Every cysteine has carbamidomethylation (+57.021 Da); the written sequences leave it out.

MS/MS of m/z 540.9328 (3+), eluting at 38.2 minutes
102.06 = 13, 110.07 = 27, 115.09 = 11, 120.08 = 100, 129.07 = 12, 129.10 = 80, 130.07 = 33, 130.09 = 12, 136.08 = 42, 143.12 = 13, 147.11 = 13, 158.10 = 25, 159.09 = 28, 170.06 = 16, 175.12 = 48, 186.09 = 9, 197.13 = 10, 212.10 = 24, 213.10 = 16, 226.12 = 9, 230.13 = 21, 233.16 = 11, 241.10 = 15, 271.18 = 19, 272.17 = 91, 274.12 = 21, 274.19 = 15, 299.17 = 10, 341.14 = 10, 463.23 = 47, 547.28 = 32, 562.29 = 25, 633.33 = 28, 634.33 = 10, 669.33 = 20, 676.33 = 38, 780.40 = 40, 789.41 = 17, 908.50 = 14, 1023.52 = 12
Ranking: {"WAPNEN(deam)KFAVGSGSR": 0.85, "WAPN(deam)ENKFAVGSGSR": 0.10}
Modifications: deamidation on N6 | Bonds covered: 7 of 14 | Protein match: Actin-related protein 2/3 complex subunit 1B (ARPC1B, O15143) | Position in protein: 104-118 | Taxon: Homo sapiens | Observed mass: 1619.777 Da | Stretches of unproven order: W1-E5, G11-S14
Fragment annotation for the leading candidate: Imm-E = 102.06; Imm-F = 120.08; Imm-W = 159.09; y1 = 175.12; a2 = 230.13; PNE internal = 341.14; y5 = 463.23; y6 = 562.29; y7 = 633.33; y8 = 780.40; y9 = 908.50; y10 = 1023.52

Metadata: Source organism: Homo sapiens. Conditions of this sample: material: peripheral blood mononuclear cells; treatment: inflammatory stimulation; extract: nuclear proteins; method: Q Exactive LC-MS/MS. The peptides come from proteins digested with trypsin. Fragmentation used: HCD.